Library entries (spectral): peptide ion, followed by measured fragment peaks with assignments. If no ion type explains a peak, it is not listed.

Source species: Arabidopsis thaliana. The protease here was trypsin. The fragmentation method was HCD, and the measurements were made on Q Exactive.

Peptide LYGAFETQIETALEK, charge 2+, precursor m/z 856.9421
120.080 82 imm F
136.075 100 imm Y
249.160 69 a2
277.153 16 b2
292.129 15 internal-YGA
334.177 96 b3
561.327 19 y5
803.459 16 y7
1032.555 27 y9
1161.599 20 y10
1308.649 24 y11
Confidence: 99%

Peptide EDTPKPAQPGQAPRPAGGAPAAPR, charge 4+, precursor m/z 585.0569
129.066 8 internal-AG
155.081 4 internal-PG
158.092 4 y1-NH3
169.097 4 internal-PA
172.109 4 y3++
175.118 9 y1
226.118 5 internal-QP
226.155 23 internal-PK
227.066 5 b2-H2O
245.078 4 b2
256.153 21 y5++
272.174 6 y2
283.141 9 internal-QPG
297.156 15 internal-PAQ
343.208 6 y3
414.248 15 y4
511.301 15 y5
522.308 9 internal-PKPAQ
559.313 33 y12++
594.834 20 y13++
658.862 8 y14++
659.366 10 y14++ isotope
687.373 36 y15++
689.363 19 b22+++
721.349 13 b7-H2O
735.901 100 y16++
864.464 9 y10
883.979 17 y19++
Confidence: 99%

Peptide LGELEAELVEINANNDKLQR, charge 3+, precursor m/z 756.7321
171.113 26 b2
175.119 32 y1
201.087 26 internal-EA
215.140 66 internal-EL-CO
243.135 59 internal-EL
300.156 100 b3
314.171 17 internal-LEA
330.130 18 internal-EAE
413.242 19 b4
544.359 23 y4
763.925 19 y13++
887.456 19 y7
958.510 25 y8
1055.532 26 y9-NH3
1072.549 72 y9
1185.630 28 y10
1314.685 27 y11
Confidence: 99%

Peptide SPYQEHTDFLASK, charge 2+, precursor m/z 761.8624
120.081 14 imm F
129.102 62 y1-H2O
130.086 34 y1-NH3
136.076 85 imm Y
147.113 55 y1
157.097 65 a2
185.092 56 b2
216.134 24 y2-H2O
233.128 20 internal-PY-CO
234.145 100 y2
258.106 7 internal-QE
261.122 11 internal-PY
267.108 7 internal-EH
287.172 9 y3-H2O
292.129 17 internal-YQ
305.181 65 y3
330.144 30 b3-H2O
348.155 25 b3
354.139 6 internal-HTD
389.181 14 internal-PYQ
418.265 17 y4
450.733 8 y8-H2O++
459.736 7 y8++
470.693 7 b8-H2O++
476.213 19 b4
479.698 18 b8++
501.207 9 internal-HTDF
544.229 7 b9-H2O++
553.234 13 b9++
565.335 26 y5
579.282 7 y10-H2O++
579.778 16 y10-NH3++
605.260 12 b5
669.821 13 y11++
680.362 15 y6
718.343 19 y12++
724.306 6 b6-H2O
742.313 11 b6
752.854 9 parent-H2O++
781.410 26 y7
825.351 6 b7-H2O
843.365 9 b7
900.461 11 y8-H2O
918.468 40 y8
940.375 7 b8-H2O
958.388 21 b8
1029.498 12 y9-H2O
1047.511 29 y9
1077.464 9 a9
1105.461 34 b9
1157.556 11 y10-H2O
1158.543 12 y10-NH3
1175.563 13 y10
1190.545 6 a10
1218.544 15 b10
1271.564 8 b11-H2O
1289.581 11 b11
1338.642 13 y11
Confidence: 99%

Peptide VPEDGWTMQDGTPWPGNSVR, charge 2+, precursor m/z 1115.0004
159.091 10 imm W
169.134 11 a2
175.119 21 y1
197.128 8 b2
199.107 4 internal-TP
227.103 14 internal-PE
244.109 2 internal-GW
256.144 2 internal-PW-CO
260.105 2 internal-MQ
269.125 2 internal-PGN
274.187 4 y2
284.139 2 internal-PW
326.170 5 b3
342.129 34 internal-PED
345.157 2 internal-GWT
359.134 5 internal-DGW
361.219 8 y3
399.151 12 internal-PEDG
441.198 7 b4
460.183 4 internal-DGWT
470.226 2 a5
475.263 2 y4
498.220 4 b5
532.286 10 y5
585.229 14 internal-PEDGW
612.311 10 y6-NH3
629.336 100 y6
656.304 19 a6
684.300 6 b6
686.277 6 internal-PEDGWT
767.343 2 b7-H2O
815.414 6 y7
895.447 2 y8-NH3
912.467 73 y8
1013.518 8 y9
1052.529 2 y10-H2O
1053.524 5 y10-NH3
1070.537 50 y10
1159.481 2 b10
1167.564 2 y11-H2O
1185.563 23 y11
1295.620 2 y12-H2O
1296.603 7 y12-NH3
1299.528 2 b12-H2O
1313.618 18 y12
1444.667 22 y13
1528.686 2 y14-NH3
1545.709 28 y14
1731.778 2 y15
1732.785 4 y15 isotope
1788.793 6 y16
1903.836 2 y17
1904.836 4 y17 isotope
2032.890 2 y18
Confidence: 99%